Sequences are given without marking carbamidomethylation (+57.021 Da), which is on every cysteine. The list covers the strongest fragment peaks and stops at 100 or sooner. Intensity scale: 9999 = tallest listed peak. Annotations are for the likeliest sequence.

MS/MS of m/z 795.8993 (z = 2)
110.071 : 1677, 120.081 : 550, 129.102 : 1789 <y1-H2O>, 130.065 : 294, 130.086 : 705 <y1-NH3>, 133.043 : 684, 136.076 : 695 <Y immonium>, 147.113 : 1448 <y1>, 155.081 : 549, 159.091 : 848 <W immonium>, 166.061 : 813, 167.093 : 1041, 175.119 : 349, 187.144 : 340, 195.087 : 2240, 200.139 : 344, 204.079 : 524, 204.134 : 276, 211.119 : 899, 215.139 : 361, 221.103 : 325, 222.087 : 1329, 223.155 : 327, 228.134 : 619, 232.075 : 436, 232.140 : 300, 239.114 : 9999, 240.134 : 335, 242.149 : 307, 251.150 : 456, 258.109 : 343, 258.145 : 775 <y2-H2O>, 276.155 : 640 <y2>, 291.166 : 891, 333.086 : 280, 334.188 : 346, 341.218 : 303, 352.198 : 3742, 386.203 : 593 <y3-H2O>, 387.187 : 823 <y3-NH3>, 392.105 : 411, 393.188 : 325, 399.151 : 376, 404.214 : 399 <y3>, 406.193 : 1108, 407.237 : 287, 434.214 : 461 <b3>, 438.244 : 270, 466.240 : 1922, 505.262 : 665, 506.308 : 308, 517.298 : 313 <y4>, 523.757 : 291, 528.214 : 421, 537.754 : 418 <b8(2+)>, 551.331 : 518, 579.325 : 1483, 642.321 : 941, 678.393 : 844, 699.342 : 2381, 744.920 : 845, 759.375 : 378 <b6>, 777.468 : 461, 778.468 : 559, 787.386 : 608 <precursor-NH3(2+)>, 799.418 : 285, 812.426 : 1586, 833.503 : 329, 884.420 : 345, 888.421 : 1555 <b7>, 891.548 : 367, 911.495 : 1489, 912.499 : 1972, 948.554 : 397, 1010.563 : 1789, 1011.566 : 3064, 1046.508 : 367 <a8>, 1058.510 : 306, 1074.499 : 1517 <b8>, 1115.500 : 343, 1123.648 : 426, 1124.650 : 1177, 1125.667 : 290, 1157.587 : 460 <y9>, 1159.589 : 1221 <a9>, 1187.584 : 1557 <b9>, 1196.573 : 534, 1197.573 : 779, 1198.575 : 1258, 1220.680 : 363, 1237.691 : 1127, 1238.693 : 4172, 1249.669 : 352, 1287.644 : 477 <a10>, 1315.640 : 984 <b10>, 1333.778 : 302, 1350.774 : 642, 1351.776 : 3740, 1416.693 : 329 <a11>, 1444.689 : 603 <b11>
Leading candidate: YNRPVEEWLQEK (prob. 0.99)
Modified residues: none
Formula: C72H107N19O22
Error: +0.2 ppm
Share of listed intensity explained: 21%
Bond coverage: 7 of 11
Protein's organism: Bos taurus
Measured neutral mass: 1589.784 Da
Order not fixed by the main ion series: Y1-R3, P4-E6

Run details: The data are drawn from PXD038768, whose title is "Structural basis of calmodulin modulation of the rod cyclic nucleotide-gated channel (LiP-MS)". Organism of origin: Bos taurus. The enzyme used for digestion was trypsin. Instrument: Orbitrap Exploris 480, HCD.